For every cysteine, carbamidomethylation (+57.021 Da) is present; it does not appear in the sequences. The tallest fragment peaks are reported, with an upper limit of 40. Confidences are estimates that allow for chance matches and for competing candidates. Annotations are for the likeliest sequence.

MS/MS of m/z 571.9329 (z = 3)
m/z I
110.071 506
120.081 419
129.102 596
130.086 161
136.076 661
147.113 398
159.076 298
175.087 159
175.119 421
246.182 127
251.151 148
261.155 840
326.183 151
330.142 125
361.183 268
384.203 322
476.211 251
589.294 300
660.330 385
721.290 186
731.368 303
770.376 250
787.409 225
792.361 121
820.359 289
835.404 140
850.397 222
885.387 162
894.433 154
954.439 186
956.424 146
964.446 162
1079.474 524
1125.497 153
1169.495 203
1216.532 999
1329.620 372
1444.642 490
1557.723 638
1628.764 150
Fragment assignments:
175.119 y(1)
361.183 y(3)
476.211 y(4)
589.294 y(5)
660.330 y(6)
731.368 y(7)
894.433 y(8)
721.290 b(7)
820.359 b(8)
1125.497 b(11)
792.361 a(8)
110.071 imm H
136.076 imm Y
Candidates, best first: {"EN[+0.9840]HPGQGVYAAIDGER": "more likely than not", "ENHPGQ[+0.9840]GVYAAIDGER": "less likely"}
The site of the modification is ambiguous.
Measured neutral mass: 1712.777 Da

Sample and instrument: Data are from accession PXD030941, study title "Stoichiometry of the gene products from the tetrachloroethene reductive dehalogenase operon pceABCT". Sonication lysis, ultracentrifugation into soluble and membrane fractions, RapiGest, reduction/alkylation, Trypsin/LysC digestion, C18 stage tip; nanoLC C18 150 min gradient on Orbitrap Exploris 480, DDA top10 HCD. The peptides come from proteins digested with trypsin. Instrument: Orbitrap Exploris 480.